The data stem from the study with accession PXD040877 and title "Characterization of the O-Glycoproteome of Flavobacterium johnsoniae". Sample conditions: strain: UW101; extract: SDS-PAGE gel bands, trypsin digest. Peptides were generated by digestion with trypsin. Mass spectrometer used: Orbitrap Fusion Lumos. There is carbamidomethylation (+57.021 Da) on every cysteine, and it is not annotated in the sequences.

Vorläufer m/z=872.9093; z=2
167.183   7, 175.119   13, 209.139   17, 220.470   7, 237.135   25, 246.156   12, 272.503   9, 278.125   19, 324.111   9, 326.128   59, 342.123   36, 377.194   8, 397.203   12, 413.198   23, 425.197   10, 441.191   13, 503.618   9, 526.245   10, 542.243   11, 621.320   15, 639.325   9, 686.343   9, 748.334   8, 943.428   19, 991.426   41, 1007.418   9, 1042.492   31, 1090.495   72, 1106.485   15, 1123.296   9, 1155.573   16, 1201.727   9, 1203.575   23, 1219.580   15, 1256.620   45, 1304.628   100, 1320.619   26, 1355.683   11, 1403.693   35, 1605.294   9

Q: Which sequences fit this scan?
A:
1. M[+15.9949]GHVTIVNENMQEAR (firm, 99%)

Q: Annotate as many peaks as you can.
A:
ion	m/z
y1	175.119
int(HV-CO)	209.139
int(HV)	237.135
y2	246.156
b3-CH4SO	278.125
b3-H2O	324.111
b3	342.123
b4-CH4SO	377.194
a4	413.198
b4	441.191
b5	542.243
y6	748.334
y8	991.426
y9	1090.495
y10	1203.575
y11	1304.628
y12	1403.693